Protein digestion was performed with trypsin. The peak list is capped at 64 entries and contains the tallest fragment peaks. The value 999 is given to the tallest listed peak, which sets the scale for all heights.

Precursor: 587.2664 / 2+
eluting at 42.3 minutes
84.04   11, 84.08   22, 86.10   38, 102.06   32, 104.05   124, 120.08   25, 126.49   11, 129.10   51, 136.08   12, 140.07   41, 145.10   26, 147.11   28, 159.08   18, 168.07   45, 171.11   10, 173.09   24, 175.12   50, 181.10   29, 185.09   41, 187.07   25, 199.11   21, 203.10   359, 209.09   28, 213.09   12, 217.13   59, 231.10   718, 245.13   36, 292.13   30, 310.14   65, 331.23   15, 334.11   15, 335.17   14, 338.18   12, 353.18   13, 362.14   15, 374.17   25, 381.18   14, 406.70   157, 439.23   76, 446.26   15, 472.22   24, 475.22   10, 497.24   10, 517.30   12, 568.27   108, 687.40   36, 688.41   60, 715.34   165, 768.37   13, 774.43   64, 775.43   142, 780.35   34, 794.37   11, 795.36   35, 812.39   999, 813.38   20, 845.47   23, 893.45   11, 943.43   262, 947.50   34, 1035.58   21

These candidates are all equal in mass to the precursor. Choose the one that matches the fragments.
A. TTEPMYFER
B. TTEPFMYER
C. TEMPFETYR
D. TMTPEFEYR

C = TEMPFETYR. Match counts for b and y ions: 2 for A, 2 for B, 11 for C and 2 for D.

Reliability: 99%
Fragment assignments: imm(E-H2O) at 84.04, imm(E) at 102.06, imm(M) at 104.05, imm(F) at 120.08, imm(Y) at 136.08, y1 at 175.12, a2 at 203.10, b2-H2O at 213.09, internal PF-CO at 217.13, b2 at 231.10, internal PF at 245.13, y2 at 338.18, b3 at 362.14, internal PFE at 374.17, y6++ at 406.70, y3 at 439.23, y7++ at 472.22, internal PFET at 475.22, y4 at 568.27, y5 at 715.34, y6-NH3 at 795.36, y6 at 812.39, y7 at 943.43